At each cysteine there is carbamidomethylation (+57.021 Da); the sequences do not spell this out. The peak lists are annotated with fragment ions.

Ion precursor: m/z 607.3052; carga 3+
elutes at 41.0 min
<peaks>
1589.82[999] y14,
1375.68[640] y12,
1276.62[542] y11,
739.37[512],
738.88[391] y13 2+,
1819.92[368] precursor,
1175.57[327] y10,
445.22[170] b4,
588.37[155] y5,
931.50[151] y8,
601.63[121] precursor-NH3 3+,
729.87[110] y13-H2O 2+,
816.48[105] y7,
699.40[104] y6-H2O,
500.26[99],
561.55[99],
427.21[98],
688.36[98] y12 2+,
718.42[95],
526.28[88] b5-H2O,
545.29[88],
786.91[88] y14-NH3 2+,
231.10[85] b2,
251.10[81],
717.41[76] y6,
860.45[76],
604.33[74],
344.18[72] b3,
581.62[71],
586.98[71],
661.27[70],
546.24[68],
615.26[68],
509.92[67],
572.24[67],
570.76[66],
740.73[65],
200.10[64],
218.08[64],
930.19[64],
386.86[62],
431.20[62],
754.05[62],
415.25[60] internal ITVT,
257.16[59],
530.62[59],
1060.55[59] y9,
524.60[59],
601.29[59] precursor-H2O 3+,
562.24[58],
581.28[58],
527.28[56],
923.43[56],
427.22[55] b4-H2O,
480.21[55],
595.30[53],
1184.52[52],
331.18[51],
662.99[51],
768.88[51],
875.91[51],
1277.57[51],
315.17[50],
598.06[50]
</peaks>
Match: TEITVTDEDVEAELKK (prob. 99%)
Mods: none
Molecular formula: C77H130N18O32
Precursor error: -8.8 ppm
Bond coverage: 10 of 15
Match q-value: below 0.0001
Residues whose order the peaks leave open: T1-E2, A12-K16

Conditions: Digest: trypsin.